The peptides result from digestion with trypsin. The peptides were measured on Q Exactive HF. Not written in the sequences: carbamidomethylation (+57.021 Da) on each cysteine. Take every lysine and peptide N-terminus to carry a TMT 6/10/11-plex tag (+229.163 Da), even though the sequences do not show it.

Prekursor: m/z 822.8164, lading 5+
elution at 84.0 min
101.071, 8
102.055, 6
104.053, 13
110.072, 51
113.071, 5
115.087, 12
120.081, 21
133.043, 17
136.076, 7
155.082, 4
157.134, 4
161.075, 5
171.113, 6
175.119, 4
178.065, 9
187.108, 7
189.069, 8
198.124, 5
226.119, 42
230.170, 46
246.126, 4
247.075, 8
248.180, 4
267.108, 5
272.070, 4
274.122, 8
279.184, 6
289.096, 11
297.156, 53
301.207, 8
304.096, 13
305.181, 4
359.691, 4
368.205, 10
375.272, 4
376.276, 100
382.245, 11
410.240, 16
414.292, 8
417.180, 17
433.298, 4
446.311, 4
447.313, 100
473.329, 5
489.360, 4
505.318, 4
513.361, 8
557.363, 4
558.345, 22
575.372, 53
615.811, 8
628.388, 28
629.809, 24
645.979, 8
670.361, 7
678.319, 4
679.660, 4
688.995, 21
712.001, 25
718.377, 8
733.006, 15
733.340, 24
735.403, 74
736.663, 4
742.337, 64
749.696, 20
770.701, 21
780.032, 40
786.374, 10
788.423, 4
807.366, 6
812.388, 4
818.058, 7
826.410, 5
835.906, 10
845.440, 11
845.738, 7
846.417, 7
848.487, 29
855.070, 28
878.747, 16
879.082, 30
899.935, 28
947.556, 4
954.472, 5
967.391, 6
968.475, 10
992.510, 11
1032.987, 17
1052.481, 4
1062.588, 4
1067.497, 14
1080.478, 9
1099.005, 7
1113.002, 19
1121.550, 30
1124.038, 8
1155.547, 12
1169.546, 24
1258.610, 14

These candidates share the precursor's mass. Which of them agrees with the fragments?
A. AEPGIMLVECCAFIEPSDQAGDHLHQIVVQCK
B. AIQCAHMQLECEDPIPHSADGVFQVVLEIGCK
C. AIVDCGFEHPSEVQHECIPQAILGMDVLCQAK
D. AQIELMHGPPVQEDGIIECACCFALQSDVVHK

Chosen: C (AIVDCGFEHPSEVQHECIPQAILGMDVLCQAK). Ion types: b and y; matched: 2 for A, 4 for B, 31 for C and 3 for D.

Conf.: almost certain, 99%
Annotation: {"101.07": "imm. Q", "102.06": "imm. E", "104.05": "imm. M", "110.07": "imm. H", "120.08": "imm. F", "133.04": "imm. C(cam)", "161.08": "int GM-CO", "171.11": "int LG", "189.07": "int GM", "198.12": "int PQ-CO", "226.12": "int PQ", "230.17": "cleaved tag", "246.13": "int CI-CO", "247.08": "int MD", "267.11": "int EH", "274.12": "int CI", "289.10": "int CQ", "297.16": "int PQA", "301.21": "b1", "304.10": "int GMD", "359.69": "y4-NH3++", "368.21": "y4++", "376.28": "y1", "410.24": "int IPQA", "414.29": "b2", "417.18": "int LGMD", "447.31": "y2", "513.36": "b3", "557.36": "y3-H2O", "558.35": "y3-NH3", "575.37": "y3", "628.39": "b4", "629.81": "b9++", "645.98": "b15+++", "678.32": "int PSEVQH", "689.00": "b16+++", "718.38": "y4-NH3", "735.40": "y4", "742.34": "b17+++", "780.03": "b18+++", "786.37": "b12++", "788.42": "b5", "812.39": "b19+++", "835.91": "b13++", "845.44": "b6", "848.49": "y5", "855.07": "b20+++", "878.75": "b21+++", "879.08": "b21+++ isotope", "899.94": "b14++", "947.56": "y6", "992.51": "b7", "1032.99": "b16++", "1062.59": "y7", "1113.00": "b17++", "1121.55": "b8", "1169.55": "b18++", "1258.61": "b9"}